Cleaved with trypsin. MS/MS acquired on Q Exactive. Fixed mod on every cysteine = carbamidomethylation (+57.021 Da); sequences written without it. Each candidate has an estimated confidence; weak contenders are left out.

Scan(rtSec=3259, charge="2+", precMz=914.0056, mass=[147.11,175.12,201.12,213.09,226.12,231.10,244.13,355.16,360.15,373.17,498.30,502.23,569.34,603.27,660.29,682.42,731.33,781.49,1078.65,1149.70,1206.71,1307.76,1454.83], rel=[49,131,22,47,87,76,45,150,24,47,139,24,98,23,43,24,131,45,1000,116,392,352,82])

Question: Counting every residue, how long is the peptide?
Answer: Peptide length = 18 residues.

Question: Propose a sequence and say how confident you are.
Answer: AATEFTGAPTVVLAHTIK (confidence 99%)

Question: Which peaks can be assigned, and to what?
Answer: 147.11 [y1] | 201.12 [int(TV)] | 213.09 [int(TE-H2O)] | 226.12 [b3-H2O] | 231.10 [int(TE)] | 244.13 [b3] | 355.16 [b4-H2O] | 373.17 [b4] | 498.30 [y4] | 502.23 [b5-H2O] | 569.34 [y5] | 603.27 [b6-H2O] | 660.29 [b7-H2O] | 682.42 [y6] | 731.33 [b8-H2O] | 781.49 [y7] | 1078.65 [y10] | 1149.70 [y11] | 1206.71 [y12] | 1307.76 [y13] | 1454.83 [y14]

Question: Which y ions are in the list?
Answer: y1, y4, y5, y6, y7, y10, y11, y12, y13 and y14.

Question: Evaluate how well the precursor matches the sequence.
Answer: By calculation the m/z is 914.0042, which means an error of +1.6 ppm.

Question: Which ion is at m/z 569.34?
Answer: At m/z 569.34 the ion is y5, which denotes the last 5 residues (AHTIK), charge 1+.

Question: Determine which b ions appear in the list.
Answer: b3 and b4.